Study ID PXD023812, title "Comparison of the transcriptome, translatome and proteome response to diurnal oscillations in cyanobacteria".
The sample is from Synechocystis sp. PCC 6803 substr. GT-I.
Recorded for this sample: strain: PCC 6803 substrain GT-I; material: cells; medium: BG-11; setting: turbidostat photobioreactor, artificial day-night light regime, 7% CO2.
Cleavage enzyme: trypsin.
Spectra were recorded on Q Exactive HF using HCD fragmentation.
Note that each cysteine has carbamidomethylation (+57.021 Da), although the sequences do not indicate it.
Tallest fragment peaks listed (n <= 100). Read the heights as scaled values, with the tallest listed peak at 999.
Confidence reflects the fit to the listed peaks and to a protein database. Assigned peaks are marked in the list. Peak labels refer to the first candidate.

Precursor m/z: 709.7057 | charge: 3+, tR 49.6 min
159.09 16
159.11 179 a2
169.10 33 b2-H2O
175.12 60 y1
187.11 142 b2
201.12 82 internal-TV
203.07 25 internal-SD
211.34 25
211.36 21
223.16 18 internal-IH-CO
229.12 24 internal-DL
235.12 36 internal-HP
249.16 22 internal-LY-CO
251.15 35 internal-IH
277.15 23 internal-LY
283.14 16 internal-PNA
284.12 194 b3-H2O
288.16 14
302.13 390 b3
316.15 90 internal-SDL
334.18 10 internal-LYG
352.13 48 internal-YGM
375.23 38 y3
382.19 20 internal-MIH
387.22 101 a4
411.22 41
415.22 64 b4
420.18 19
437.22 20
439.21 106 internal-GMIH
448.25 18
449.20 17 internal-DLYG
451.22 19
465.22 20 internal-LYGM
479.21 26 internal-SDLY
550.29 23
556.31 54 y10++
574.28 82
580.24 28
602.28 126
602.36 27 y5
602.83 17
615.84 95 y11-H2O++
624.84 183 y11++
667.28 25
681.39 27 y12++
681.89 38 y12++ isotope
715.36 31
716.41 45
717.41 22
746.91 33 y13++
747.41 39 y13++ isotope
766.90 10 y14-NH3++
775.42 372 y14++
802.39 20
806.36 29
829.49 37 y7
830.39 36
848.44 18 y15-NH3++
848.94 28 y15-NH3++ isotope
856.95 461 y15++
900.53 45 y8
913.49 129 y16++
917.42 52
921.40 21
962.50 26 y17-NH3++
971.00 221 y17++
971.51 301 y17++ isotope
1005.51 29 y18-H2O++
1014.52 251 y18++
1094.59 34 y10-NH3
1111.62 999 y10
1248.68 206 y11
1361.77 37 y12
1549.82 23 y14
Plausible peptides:
1) VSDLYGMIHPNALNNLTVR (confident, 99%)
Formula: C93H151N27O28S
Intensity explained: 88%
Bonds covered: 14 of 18
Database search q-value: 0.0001
From protein: Rehydrin (slr1198, P73348)
Organism: Synechocystis sp.
Precursor neutral mass: 2126.095 Da
Residues whose order the peaks leave open: P10-N11, L13-N14, N15-L16, T17-V18